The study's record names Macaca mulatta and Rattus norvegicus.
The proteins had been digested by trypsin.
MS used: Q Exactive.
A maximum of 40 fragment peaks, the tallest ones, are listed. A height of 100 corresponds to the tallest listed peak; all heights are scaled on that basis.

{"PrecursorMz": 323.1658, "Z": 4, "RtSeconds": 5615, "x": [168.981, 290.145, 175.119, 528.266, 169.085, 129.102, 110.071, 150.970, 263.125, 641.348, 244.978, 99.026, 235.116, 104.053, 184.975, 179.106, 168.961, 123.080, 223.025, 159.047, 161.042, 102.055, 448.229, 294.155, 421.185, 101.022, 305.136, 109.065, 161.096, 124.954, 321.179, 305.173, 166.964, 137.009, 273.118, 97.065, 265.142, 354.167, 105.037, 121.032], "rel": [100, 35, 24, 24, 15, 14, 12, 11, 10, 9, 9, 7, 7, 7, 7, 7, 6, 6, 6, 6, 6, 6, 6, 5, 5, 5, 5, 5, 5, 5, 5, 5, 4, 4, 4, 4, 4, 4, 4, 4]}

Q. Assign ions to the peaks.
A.
102.055	imm E
104.053	imm M
110.071	imm H
129.102	a2
175.119	y1
273.118	y2-NH3
290.145	y2
294.155	b3
321.179	b6++
421.185	y3
528.266	b5
641.348	b6

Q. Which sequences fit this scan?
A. GVHPHIVEMDR, 0.99

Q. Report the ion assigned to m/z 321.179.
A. m/z 321.179 is labelled b6++, which refers to the first 6 residues (GVHPHI), charge 2+.

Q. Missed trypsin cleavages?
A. No site was missed.